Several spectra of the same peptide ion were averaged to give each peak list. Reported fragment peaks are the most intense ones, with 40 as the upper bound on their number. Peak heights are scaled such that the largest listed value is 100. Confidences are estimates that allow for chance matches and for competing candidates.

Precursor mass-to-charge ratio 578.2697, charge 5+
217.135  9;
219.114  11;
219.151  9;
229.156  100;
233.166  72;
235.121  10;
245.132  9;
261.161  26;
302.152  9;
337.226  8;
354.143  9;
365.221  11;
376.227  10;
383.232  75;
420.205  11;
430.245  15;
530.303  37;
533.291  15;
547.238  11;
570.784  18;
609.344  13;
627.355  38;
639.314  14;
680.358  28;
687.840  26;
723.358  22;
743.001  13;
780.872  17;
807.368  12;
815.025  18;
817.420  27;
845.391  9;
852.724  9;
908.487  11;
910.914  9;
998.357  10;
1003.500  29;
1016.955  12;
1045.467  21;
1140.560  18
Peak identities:
y3 +NMR	420.205
y4 +I	533.291
y5 +F	680.358
y6 +H	817.420
y7 +W	1003.500
y8 +H	1140.560
y8^2	570.784
y9^2 +H	639.314
y10^2 +P	687.840
y11^2 +A	723.358
y12^2 +D	780.872
y13^2 +E	845.391
y14^2 +M	910.914
y16^2 +PD	1016.955
y17^2 +G	1045.467
y18^3 +H	743.001
y20^3 +TD	815.025
y21^3 +I	852.724
b2 +LF	261.161
a2	233.166
int FA	219.114
int PH	235.121
int TDH	354.143
Assignment: LFAITDHGPDMEDAPHHWHFINMR 0.99
Molecular formula: C130H183N37O35S2; Theoretical neutral mass: 2886.3119 Da; Explained intensity: 53%; Backbone bonds with an ion: 18 of 23; Source protein: Probable phosphatase YcdX (ycdX, P75914); Taxon: Escherichia coli; Residues the ladder does not order: L1-F2, T5-D6, P9-D10, N22-R24

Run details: The sample was obtained from Escherichia coli. Fragmentation was carried out by HCD.